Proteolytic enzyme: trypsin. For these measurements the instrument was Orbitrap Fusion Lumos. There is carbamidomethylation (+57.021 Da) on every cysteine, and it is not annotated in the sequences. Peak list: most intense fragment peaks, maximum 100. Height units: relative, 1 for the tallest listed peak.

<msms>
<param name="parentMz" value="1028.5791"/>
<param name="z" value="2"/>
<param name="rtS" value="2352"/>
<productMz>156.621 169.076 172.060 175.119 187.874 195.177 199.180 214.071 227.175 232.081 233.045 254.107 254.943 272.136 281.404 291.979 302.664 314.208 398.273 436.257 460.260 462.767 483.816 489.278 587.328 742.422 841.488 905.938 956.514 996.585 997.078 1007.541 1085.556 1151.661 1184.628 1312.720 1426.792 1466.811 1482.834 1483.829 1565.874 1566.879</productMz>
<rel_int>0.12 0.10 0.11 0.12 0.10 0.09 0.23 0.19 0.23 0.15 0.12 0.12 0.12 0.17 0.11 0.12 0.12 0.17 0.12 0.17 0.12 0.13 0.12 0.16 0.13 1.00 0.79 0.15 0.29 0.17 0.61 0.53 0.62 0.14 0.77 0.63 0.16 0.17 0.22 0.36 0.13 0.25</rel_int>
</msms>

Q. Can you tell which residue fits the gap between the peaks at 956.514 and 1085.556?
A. Difference 129.042, in line with glutamate (E) (residue mass 129.043).

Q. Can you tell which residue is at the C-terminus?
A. Arginine (R).

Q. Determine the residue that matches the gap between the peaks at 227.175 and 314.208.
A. The observed gap, 87.033, agrees with the residue mass of serine (S), 87.032.

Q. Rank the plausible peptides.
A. LISLM(+15.99)GLKVEDVPGVTVNR
Conf.: 99%

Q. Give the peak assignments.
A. 175.119 y1+ | 489.278 y4+ | 742.422 y7+ | 841.488 y8+ | 956.514 y9+ | 1085.556 y10+ | 1184.628 y11+ | 1312.720 y12+ | 1482.834 y14+ | 227.175 b2+ | 314.208 b3+ | 272.136 y2-NH3+ | 1151.661 b11-CH4SO+ | 199.180 a2+ | 398.273 internal GLKV | 1483.829 y14+ iso1